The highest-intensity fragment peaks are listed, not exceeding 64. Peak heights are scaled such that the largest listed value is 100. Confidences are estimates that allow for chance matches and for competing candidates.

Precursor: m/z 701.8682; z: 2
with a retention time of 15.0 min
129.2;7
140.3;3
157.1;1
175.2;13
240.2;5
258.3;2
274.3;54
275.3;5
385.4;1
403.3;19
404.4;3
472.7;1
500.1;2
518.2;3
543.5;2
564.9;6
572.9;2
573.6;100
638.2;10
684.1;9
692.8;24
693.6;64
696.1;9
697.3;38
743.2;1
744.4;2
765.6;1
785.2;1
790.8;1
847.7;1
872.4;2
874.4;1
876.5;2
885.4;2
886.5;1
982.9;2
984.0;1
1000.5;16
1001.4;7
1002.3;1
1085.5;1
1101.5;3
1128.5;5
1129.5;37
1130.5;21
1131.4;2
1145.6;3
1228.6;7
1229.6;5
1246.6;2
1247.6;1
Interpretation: KEPSTVSRDEVR, probability 0.99
Molecular formula: C57H99N19O22; Calculated monoisotopic mass: 1401.7212 Da; Mass error: +0.5 ppm; Share of listed intensity explained: 65%; Bonds covered: 6 of 11; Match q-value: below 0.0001; Protein: Microtubule-associated protein 2 (Map2, P20357); Location: 1453-1464; Protein's organism: Mus musculus
Fragment matches:
| m/z | ion |
|---|---|
| 175.2 | y1 |
| 240.2 | b2-H2O |
| 274.3 | y2 |
| 403.3 | y3 |
| 404.4 | y3 13C |
| 518.2 | y4 |
| 573.6 | y10^2 |
| 638.2 | y11^2 |
| 692.8 | parent-H2O^2 |
| 1000.5 | b9 |
| 1001.4 | b9 13C |
| 1101.5 | a10 |
| 1128.5 | y10-NH3 |
| 1129.5 | b10 |
| 1130.5 | b10 13C |
| 1145.6 | y10 |
| 1228.6 | b11 |
| 1229.6 | b11 13C |

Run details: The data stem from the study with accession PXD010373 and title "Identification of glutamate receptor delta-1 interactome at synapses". Sample from Mus musculus. Sample conditions: strain: Swiss; material: brain synaptic membrane fraction; time: postnatal day 15; extract: immunoprecipitation, on-bead tryptic digest. Proteolysis was carried out with trypsin. Spectra from Orbitrap Fusion Lumos, fragmentation method HCD. Fragment masses are of low resolution, good to about 0.5 m/z.